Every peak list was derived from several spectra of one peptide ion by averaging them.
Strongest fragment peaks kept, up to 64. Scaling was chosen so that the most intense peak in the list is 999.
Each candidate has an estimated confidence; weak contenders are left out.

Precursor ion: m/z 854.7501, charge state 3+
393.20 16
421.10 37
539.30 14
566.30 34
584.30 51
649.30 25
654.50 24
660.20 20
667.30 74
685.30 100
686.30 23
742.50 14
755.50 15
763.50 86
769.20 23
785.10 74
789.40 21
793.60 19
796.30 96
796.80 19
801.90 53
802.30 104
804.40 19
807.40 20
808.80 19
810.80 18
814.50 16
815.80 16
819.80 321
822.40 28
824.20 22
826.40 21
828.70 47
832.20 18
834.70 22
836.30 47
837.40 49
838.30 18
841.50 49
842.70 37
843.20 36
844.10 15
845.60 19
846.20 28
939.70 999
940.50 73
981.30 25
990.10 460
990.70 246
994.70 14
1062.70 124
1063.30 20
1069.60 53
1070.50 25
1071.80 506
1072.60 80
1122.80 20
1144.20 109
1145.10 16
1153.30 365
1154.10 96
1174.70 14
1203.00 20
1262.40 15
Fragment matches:
785.10: y14++
841.50: y15++
939.70: y17++
990.10: y18++
1071.80: y19++
1153.30: y20++
802.30: y21+++
421.10: b4
584.30: b5
685.30: b6
1062.70: y19-H2O++
796.30: y21-H2O+++
667.30: b6-H2O
1144.20: b21++ or y20-H2O++
686.30: b6 isotope
Proposed peptide: SAVYYTPVLPGEQELDSNVSHEK (highly likely)
PTMs: none
Formula: C113H172N28O40
Theoretical neutral mass: 2561.2286 Da
Intensity explained: 62%

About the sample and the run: Organism: Schizosaccharomyces pombe. MS/MS fragmentation: CID. The fragment scans are low resolution (about ±0.5 m/z).